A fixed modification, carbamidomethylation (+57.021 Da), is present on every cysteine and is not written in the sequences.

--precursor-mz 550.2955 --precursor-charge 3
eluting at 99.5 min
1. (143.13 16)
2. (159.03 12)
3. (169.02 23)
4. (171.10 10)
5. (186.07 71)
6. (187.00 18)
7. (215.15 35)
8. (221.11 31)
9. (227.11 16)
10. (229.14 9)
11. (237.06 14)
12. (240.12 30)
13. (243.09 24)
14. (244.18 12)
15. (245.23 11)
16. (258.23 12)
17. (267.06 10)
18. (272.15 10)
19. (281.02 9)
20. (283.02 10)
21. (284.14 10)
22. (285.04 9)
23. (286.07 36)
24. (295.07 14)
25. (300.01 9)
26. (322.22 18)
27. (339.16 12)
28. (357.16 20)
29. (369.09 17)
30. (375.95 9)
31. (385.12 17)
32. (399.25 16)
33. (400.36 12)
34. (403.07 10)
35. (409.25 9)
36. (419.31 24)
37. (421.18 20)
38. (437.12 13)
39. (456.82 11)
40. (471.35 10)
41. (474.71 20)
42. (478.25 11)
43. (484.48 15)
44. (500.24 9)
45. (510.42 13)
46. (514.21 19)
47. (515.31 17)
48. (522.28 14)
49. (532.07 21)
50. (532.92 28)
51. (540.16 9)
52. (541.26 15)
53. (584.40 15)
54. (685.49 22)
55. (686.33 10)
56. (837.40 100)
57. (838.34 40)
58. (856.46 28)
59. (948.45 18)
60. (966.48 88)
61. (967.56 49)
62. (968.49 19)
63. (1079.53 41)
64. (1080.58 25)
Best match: no peptide assigned
Observed mass: 1647.865 Da

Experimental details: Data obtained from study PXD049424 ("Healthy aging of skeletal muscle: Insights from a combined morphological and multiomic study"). The analysed material came from Homo sapiens. Label-free proteomic profiling of healthy human skeletal muscle biopsies from two groups, to describe molecular differences in muscle under physiological conditions. The proteomes of the two groups were compared as part of a combined morphological, transcriptomic and proteomic study. The sample: material: skeletal muscle biopsy; clinical group: healthy (no neuromuscular disorder); extract: whole tissue protein lysate, tryptic digest. Enzyme used for proteolysis: trypsin. Instrument: Orbitrap Fusion Lumos; fragmentation: HCD. MS2 resolution: low (0.5 m/z tolerance).